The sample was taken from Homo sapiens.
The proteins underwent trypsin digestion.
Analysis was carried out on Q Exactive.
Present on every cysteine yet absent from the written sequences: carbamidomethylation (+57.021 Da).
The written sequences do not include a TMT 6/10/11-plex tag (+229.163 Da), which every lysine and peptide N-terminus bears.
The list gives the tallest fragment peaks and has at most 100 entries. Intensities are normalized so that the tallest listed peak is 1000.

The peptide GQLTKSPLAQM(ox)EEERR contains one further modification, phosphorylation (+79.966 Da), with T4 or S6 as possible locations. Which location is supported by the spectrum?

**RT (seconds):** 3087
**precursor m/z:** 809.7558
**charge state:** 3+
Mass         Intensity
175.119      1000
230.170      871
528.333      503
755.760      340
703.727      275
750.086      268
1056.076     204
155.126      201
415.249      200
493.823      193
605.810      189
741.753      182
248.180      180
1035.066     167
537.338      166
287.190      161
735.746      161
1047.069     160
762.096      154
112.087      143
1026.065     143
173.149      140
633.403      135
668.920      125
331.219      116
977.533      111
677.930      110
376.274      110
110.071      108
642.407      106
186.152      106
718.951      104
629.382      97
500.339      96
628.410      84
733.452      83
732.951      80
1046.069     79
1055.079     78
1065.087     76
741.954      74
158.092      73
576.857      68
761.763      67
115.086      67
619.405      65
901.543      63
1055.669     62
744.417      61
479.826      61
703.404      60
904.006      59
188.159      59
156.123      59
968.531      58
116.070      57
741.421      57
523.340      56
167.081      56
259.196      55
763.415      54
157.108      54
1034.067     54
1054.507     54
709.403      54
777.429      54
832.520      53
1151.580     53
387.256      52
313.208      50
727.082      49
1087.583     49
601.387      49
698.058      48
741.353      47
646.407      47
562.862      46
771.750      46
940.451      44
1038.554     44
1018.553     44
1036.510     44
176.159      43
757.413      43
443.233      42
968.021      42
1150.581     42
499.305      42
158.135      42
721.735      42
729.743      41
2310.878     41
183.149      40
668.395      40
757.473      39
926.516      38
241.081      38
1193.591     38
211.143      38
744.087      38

Supporting ion data: b5++ at 493.823 and b4 at 629.382. Fit: S6, not T4. The answer is S6, corresponding to GQLTKS(ph)PLAQM(ox)EEERR.

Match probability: 99%
Ions assigned:
* 175.119 = y1
* 331.219 = y2
* 287.190 = b1
* 415.249 = b2
* 528.333 = b3
* 629.382 = b4
* 493.823 = b5++
* 157.108 = y1-H2O
* 158.092 = y1-NH3
* 313.208 = y2-H2O
* 443.233 = y3-NH3
* 576.857 = b7-H3PO4++
* 633.403 = b8-H3PO4++
* 668.920 = b9-H3PO4++
* 732.951 = b10-H3PO4++
* 259.196 = a1
* 387.256 = a2
* 500.339 = a3
* 601.387 = a4
* 112.087 = immonium R-NH3
* 230.170 = whole tag
* 733.452 = b10-H3PO4++ 13C